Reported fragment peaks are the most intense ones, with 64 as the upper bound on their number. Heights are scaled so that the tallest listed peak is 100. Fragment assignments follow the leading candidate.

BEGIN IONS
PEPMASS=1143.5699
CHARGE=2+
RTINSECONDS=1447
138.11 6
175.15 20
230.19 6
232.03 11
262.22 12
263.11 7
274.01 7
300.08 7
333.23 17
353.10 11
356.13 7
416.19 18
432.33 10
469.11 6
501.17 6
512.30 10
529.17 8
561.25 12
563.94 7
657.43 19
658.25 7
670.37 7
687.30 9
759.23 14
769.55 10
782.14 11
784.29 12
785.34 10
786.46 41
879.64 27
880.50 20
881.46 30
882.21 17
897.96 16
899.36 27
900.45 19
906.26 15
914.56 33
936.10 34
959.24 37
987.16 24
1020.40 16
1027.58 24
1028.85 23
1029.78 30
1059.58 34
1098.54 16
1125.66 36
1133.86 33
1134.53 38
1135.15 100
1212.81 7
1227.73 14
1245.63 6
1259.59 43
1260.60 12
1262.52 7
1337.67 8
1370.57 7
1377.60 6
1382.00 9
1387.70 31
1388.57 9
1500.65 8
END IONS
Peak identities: {"y1+": 175.15, "y2+": 232.03, "y3+": 333.23, "y4+": 432.33, "y5+": 561.25, "y9+": 1059.58, "y11+": 1259.59, "y12+": 1387.70, "y13+": 1500.65, "y15++": 879.64, "y16++": 936.10, "b2+": 230.19, "b4+": 416.19, "b5+": 529.17, "b6+": 657.43, "b7+": 786.46, "b9+": 1027.58, "b10+": 1098.54, "b11+": 1227.73, "y12-NH3+": 1370.57, "b5-NH3+": 512.30, "b7-NH3+": 769.55, "b8-H2O+": 881.46, "b12-H2O+": 1337.67, "a5+": 501.17, "precursor-H2O++": 1134.53, "b6+ M+1": 658.25, "y11+ M+1": 1260.60, "y12+ M+1": 1388.57}
Proposed sequence: TQGELKELQAEQQNQEVTGR
P(correct): 99%
Modifications: none
Formula: C93H156N30O37
Monoisotopic mass: 2285.1248 Da
Precursor mass error: +0.2 ppm
Bonds covered: 14 of 19
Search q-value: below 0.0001
Protein: Cingulin (Cgn, P59242)
Species: Mus musculus

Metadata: The sample derives from Mus musculus. For digestion, trypsin was used. The peptide ions were fragmented by HCD; the mass spectrometer was Orbitrap Fusion. Fragment masses are of low resolution, good to about 0.5 m/z.